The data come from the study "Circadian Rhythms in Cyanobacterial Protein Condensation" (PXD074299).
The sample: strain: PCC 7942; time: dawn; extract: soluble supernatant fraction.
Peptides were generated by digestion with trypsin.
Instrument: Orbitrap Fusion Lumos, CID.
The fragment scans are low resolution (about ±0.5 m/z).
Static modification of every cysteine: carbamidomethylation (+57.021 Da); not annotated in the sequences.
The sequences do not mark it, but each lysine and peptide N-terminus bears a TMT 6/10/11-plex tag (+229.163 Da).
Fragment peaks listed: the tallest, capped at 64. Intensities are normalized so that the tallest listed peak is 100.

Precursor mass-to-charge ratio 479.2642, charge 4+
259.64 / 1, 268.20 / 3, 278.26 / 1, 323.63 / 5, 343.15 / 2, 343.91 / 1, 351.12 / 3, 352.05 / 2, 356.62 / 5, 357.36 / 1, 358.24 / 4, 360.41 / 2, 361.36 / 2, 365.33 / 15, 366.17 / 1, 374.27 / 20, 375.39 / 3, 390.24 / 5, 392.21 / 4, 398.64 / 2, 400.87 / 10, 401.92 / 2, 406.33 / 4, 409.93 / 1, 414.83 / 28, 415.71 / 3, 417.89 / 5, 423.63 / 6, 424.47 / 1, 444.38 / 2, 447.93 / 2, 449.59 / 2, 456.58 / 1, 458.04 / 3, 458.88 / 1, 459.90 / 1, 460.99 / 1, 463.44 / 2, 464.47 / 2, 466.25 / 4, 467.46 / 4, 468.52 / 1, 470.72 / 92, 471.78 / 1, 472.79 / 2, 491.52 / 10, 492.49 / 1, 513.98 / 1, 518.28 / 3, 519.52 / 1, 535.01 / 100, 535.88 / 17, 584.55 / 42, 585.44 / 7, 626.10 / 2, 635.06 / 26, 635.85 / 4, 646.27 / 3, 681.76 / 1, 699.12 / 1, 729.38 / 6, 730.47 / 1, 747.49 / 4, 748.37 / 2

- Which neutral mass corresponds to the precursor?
  1913.028 Da, calculated as (m/z − 1.00728) × 4.

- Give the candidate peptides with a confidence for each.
  QCQTVSFIVHRPGR, confident

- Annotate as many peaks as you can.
  358.24 [b1], 374.27 [b4^2], 491.52 [y8^2], 518.28 [b2], 535.01 [y9^2], 584.55 [y10^2], 635.06 [y11^2], 646.27 [b3], 729.38 [b4-H2O], 730.47 [b4-H2O 13C], 747.49 [b4], 748.37 [b4 13C]